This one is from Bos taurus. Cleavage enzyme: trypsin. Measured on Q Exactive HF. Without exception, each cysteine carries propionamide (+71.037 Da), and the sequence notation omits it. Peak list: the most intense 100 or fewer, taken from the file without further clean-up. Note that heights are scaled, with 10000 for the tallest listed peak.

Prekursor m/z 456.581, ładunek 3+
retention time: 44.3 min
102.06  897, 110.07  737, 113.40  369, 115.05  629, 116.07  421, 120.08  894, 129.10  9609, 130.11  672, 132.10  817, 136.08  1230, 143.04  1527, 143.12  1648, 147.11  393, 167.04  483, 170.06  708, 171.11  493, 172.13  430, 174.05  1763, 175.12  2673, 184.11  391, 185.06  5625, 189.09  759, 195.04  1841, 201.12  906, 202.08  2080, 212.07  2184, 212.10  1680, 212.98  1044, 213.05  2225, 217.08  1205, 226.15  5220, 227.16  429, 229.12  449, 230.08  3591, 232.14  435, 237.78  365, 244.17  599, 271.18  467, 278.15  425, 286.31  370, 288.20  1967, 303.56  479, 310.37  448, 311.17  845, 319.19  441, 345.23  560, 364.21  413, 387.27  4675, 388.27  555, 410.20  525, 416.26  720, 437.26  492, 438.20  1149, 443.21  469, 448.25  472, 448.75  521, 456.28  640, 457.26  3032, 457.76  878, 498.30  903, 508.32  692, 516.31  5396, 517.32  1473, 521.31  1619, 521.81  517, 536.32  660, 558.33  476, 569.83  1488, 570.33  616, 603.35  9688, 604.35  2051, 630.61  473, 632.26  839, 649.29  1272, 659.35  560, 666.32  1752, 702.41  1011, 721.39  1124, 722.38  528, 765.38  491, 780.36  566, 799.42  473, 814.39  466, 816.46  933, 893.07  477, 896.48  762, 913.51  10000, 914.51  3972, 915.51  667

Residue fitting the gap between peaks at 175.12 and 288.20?
The spacing comes out at 113.08. That corresponds to leucine or isoleucine (L/I), residue mass 113.08.

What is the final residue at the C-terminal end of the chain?
Arginine, i.e. R.

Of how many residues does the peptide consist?
Residues: 12.

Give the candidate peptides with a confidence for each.
1) DNPKPNVSEVLR (99%)

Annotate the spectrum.
| m/z | ion |
|---|---|
| 913.51 | y8 |
| 603.35 | y5 |
| 516.31 | y4 |
| 226.15 | internal-PK |
| 387.27 | y3 |
| 914.51 | y8 isotope |
| 230.08 | b2 |
| 175.12 | y1 |
| 213.05 | b2-NH3 |
| 212.07 | b2-H2O |
| 202.08 | a2 |
| 604.35 | y5 isotope |
| 288.20 | y2 |
| 666.32 | b6 |
| 212.10 | internal-NP |
| 521.31 | y9++ |
| 569.83 | y10++ |
| 517.32 | y4 isotope |
| 649.29 | b6-NH3 |
| 217.08 | internal-SE |
| 438.20 | b4-NH3 |
| 702.41 | y6 |
| 816.46 | y7 |
| 201.12 | internal-EV-CO |
| 498.30 | y4-H2O |
| 102.06 | imm E |
| 896.48 | y8-NH3 |
| 189.09 | internal-SE-CO |
| 915.51 | y8 2nd isotope |
| 536.32 | internal-PKPNV |
| 570.33 | y10++ isotope |
| 388.27 | y3 isotope |
| 448.75 | y8-NH3++ |
| 521.81 | y9++ isotope |
| 765.38 | b7 |
| 448.25 | y8-H2O++ |
| 271.18 | y2-NH3 |
| 229.12 | internal-EV |
| 227.16 | internal-PK isotope |
| 184.11 | internal-NP-CO |